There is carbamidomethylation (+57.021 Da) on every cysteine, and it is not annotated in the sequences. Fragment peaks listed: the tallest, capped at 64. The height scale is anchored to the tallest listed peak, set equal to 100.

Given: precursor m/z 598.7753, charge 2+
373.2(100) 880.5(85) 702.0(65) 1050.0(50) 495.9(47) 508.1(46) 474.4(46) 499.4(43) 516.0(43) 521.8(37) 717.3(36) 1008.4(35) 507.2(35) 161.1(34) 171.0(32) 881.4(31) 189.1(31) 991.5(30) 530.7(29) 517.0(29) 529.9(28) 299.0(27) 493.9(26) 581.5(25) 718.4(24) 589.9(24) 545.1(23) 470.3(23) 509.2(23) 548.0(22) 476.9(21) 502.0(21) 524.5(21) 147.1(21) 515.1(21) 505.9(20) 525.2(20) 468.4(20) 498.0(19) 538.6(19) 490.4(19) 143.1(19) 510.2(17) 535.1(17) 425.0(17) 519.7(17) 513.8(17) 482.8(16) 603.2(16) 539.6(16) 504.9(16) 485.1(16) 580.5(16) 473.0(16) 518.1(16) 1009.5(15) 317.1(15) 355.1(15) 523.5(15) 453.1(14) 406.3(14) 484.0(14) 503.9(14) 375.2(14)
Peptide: STQYNETPEK, 99%
Chemical formula: C50H77N13O21 | Intensity explained: 31% | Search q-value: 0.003 | Order not fixed by the main ion series: S1-T2, P8-E9
Annotated peaks: 147.1 is y1 | 161.1 is a2 | 171.0 is b2-18 | 189.1 is b2 | 317.1 is b3 | 373.2 is y3 | 474.4 is y4 | 504.9 is y8^2 | 589.9 is p-18^2 | 603.2 is y5 | 717.3 is y6 | 880.5 is y7 | 881.4 is y7+i | 1008.4 is y8 | 1009.5 is y8+i

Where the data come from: Digested with trypsin. Recorded with HCD fragmentation (instrument: Orbitrap Fusion). MS2 resolution: low (0.5 m/z tolerance).